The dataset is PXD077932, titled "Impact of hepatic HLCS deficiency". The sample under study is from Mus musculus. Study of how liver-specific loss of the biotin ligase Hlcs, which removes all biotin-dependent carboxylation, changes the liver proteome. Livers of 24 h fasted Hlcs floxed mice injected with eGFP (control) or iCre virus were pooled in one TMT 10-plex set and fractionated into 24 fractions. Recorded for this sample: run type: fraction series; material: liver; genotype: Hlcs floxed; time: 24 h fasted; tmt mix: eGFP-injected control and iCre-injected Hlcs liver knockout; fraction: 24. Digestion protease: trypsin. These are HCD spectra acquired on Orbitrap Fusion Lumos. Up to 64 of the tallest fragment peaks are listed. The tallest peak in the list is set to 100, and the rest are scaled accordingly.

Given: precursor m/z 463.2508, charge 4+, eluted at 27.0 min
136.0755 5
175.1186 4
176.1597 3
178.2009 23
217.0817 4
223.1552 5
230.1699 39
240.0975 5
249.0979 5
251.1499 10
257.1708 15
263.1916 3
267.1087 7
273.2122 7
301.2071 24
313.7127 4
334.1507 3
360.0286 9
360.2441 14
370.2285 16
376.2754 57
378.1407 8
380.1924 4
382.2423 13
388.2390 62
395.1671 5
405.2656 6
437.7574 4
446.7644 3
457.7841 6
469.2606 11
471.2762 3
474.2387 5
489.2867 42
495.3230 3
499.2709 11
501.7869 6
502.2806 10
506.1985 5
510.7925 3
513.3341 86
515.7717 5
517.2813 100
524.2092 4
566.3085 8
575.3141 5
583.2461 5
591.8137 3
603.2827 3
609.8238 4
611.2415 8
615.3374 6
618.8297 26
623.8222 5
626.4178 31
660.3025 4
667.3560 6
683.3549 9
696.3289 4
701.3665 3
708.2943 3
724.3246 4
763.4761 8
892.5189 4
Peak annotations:
b3+: 517.2813
y2+: 513.3341
b2+: 388.2390
y1+: 376.2754
a3+: 489.2867
whole tag: 230.1699
y3+: 626.4178
y8++: 618.8297
b1+: 301.2071
b2-H2O+: 370.2285
y2++: 257.1708
a2+: 360.2441
y4++: 382.2423
b3-H2O+: 499.2709
y6-NH3++: 502.2806
int HL: 251.1499
b5-H2O+: 683.3549
y4+: 763.4761
y7-H2O++: 566.3085
a1+: 273.2122
int EH: 267.1087
y6-H2O++: 501.7869
y9++: 667.3560
int HL-CO: 223.1552
y7++: 575.3141
int QEH: 395.1671
int EH-H2O: 249.0979
y8-H2O++: 609.8238
int EHL: 380.1924
int EQEH: 524.2092
y5-H2O++: 437.7574
y3++: 313.7127
y5+: 892.5189
int SE: 217.0817
y2-H2O+: 495.3230
int PSEQEH: 708.2943
y6++: 510.7925
b5+: 701.3665
y5++: 446.7644
Rank 1: [TMT6plex]-ASEPSEQEHLHK[TMT6plex]
ID confidence: near certain
PTMs: a TMT 6/10/11-plex tag on the N-terminus and a TMT 6/10/11-plex tag on K12
Formula: C74[13C]8H130N20[15N]2O26
Calculated monoisotopic mass: 1848.9736 Da
Precursor error: +0.3 ppm
Share of listed intensity explained: 82%
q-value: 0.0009
Neutral mass: 1848.974 Da